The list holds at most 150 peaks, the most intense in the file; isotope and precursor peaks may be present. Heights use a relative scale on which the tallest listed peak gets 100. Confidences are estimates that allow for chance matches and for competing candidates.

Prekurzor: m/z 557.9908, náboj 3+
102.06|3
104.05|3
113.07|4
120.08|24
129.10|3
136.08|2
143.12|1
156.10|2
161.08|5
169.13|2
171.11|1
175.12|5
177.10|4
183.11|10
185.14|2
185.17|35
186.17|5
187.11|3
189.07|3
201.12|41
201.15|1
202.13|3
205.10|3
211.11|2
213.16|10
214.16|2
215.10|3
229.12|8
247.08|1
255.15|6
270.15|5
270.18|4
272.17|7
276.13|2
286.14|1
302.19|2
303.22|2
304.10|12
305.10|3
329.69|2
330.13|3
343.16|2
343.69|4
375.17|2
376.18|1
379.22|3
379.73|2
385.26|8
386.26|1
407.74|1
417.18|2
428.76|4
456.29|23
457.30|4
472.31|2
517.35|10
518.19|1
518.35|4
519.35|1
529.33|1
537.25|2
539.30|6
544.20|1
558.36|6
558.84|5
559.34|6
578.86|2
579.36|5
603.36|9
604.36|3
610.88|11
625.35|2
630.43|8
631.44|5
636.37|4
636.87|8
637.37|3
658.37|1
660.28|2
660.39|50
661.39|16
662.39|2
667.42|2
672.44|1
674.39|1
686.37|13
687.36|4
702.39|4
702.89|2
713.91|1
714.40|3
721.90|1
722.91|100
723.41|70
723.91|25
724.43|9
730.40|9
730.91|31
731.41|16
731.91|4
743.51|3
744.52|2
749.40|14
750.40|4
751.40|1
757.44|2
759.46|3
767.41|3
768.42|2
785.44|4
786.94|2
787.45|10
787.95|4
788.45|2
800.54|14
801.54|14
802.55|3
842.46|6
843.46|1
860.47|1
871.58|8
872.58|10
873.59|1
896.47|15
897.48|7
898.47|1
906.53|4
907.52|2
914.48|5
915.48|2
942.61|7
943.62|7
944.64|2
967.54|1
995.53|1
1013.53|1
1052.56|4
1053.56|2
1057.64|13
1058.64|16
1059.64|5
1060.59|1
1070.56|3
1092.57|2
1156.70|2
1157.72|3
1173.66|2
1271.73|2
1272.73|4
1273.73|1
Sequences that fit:
- VLGMDVDAAGLITLRK	99%
PTMs: none
Chemical formula: C73H130N20O22S
Share of listed intensity explained: 20%
From protein: Dehydrogenase, FMN-dependent family (DVU_2784, Q727S1)
Taxon: Nitratidesulfovibrio vulgaris
Neutral mass: 1670.951 Da
Order not fixed by the main ion series: T13-L14, R15-K16
Fragment ions:
y2 303.22
y4 517.35
y5 630.43
y6 743.51
y7 800.54
y8 871.58
y9 942.61
y10 1057.64
y10++ 529.33
y11 1156.70
y11++ 578.86
y12 1271.73
y12++ 636.37
y14++ 730.40
y15++ 786.94
b2 213.16
b3 270.18
y1-H2O 129.10
y14-NH3++ 721.90
a2 185.17
immonium M 104.05
a2 isotope 186.17
b2 isotope 214.16
y4 isotope 518.35
y5 isotope 631.44
y6 isotope 744.52
y7 isotope 801.54
y7 2nd isotope 802.55
y9 isotope 943.62
y10 isotope 1058.64

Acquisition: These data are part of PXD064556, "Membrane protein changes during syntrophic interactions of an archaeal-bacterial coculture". The study's record names Nitratidesulfovibrio vulgaris str. Hildenborough and Methanococcus maripaludis S2. Recorded for this sample: material: whole cells; medium: CCMA medium, anaerobic, 37 °C; time: stationary phase. Enzyme used for proteolysis: trypsin. Instrument used: Orbitrap Exploris 480. Fragmentation used: HCD.